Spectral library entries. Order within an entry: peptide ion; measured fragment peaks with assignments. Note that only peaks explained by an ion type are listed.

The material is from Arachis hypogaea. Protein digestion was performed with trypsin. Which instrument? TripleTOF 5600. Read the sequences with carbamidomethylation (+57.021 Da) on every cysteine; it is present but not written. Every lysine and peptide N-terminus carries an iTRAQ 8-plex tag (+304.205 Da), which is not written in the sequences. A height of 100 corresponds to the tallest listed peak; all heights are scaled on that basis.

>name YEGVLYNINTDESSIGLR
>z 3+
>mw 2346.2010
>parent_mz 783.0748
MZ	height	assignment
136.077	100	Imm-Y
158.095	10	y1-NH3
175.120	25	y1
305.212	14	cleaved tag
328.201	15	y3-NH3
345.227	14	y3
440.272	9	a1
458.302	7	y4
468.275	28	b1
545.354	5	y5
594.291	41	y11-NH3^2+
597.323	19	b2
632.376	20	y6
654.336	82	b3
725.422	20	a4
743.415	6	y7-H2O
753.398	94	b4
761.432	12	y7
866.498	36	b5
876.457	14	y8
977.484	16	y9
1029.567	9	b6
1074.493	22	y10-NH3
1091.545	29	y10
1143.580	17	b7
1300.629	7	y12-H2O
//
Assignment confidence: 0.99

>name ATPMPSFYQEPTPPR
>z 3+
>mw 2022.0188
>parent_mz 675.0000
MZ	height	assignment
255.148	43	y2-NH3
305.210	70	cleaved tag
352.201	68	y3-NH3
369.216	57	y3
376.244	71	b1
449.295	29	a2
459.278	54	b2-H2O
477.292	100	b2
549.317	40	y5-H2O
556.340	30	b3-H2O
678.347	40	y6-H2O
696.373	60	y6
705.398	34	b4
784.438	26	b5-H2O
807.383	25	y7-NH3
824.404	34	y14^2+
871.449	28	b6-H2O
987.484	54	y8
1036.531	31	b7
1134.550	29	y9
1221.578	28	y10
1318.612	25	y11
//
Assignment confidence: 0.99